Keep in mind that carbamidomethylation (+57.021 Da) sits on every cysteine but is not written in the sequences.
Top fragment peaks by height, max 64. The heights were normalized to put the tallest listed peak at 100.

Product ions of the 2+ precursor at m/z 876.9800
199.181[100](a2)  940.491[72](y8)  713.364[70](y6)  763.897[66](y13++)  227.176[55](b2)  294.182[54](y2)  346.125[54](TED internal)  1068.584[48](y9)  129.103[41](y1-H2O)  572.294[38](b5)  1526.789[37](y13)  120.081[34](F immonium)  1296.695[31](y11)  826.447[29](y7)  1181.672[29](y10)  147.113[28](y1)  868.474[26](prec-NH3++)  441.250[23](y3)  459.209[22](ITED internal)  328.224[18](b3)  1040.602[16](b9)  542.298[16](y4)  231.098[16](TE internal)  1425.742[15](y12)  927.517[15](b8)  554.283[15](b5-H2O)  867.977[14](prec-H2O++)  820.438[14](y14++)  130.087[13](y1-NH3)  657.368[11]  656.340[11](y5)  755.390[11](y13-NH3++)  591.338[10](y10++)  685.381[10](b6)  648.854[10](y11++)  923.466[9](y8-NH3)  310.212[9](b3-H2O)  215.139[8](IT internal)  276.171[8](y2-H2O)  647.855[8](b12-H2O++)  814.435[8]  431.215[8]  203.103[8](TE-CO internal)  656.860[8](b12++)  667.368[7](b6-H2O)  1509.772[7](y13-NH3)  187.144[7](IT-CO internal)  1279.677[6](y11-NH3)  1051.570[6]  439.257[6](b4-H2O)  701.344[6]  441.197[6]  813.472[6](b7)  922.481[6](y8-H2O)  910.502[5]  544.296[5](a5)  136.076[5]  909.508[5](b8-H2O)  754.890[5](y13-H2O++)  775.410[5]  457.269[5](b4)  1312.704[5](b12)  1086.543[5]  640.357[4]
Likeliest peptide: LITEDLKNIGNTFFK
Confidence: 99%
PTMs: none
Molecular formula: C81H129N19O24
Theoretical neutral mass: 1751.9458 Da
Matched intensity: 94%
Protein: Peptidyl-prolyl cis-trans isomerase D (PPID, Q08752)
Position in protein: 221-235
Protein's organism: Homo sapiens
Precursor neutral mass: 1751.945 Da
Residues the ladder does not order: none

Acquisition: The sample comes from Homo sapiens. For these spectra the fragmentation method was HCD.